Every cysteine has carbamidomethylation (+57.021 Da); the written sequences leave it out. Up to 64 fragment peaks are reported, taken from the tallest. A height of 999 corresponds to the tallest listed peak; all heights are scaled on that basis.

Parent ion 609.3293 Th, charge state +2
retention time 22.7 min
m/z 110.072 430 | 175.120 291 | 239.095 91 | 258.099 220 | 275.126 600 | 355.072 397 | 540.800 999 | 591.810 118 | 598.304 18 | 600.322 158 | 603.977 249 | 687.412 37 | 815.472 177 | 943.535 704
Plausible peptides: {"HHQQVVAKDR": 0.99}
Chemical formula: C51H84N20O15 | Monoisotopic mass: 1216.6425 Da | Error: +1.3 ppm | Intensity explained: 76% | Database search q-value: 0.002 | Protein's organism: Pseudomonas putida | Precursor neutral mass: 1216.644 Da | Order not fixed by the main ion series: V5-D9
Explained peaks: 540.800 -> y9^2; 943.535 -> y8; 275.126 -> b2; 110.072 -> immonium H; 175.120 -> y1; 815.472 -> y7; 600.322 -> parent-H2O^2; 687.412 -> y6

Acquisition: The sample comes from Pseudomonas putida KT2440. The sample: strain: PaW85 (KT2440 isogenic); material: whole cells; genotype: rluA deletion; medium: M9 glucose + casamino acids; time: mid-log phase. Protein cleavage by trypsin. Data were collected on LTQ Orbitrap XL.